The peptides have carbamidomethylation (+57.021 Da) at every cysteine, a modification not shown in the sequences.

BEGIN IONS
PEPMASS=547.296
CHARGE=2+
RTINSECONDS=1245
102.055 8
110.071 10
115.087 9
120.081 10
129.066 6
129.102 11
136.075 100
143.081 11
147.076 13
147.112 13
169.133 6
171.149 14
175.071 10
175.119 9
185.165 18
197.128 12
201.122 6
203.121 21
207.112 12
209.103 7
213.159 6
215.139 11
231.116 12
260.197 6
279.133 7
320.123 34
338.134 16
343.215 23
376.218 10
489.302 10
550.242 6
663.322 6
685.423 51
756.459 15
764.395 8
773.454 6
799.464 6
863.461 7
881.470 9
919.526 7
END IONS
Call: SSYAPVISAAK
Reliability: 99%
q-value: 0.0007
Order not fixed by the main ion series: P5-V6, S8-A10
Peak annotations:
136.075  Imm-Y
685.423  y7
320.123  b3-H2O
343.215  y7(2+)
185.165  VI-CO internal
338.134  b3
756.459  y8
147.112  y1
147.076  a2
197.128  PV internal
129.102  y1-H2O
143.081  AA internal
376.218  y4
489.302  y5
175.071  b2
115.087  AA-CO internal
919.526  y9
169.133  PV-CO internal
213.159  VI internal
201.122  y2-NH3

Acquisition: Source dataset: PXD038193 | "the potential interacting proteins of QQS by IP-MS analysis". The analysed material came from Arabidopsis thaliana. Conditions of this sample: material: anthers; time: flower stage 12-15; genotype: QQS overexpression (35S:QQS-Flag); extract: anti-FLAG immunoprecipitation. Proteolysis: trypsin. Which instrument and fragmentation? LTQ and HCD.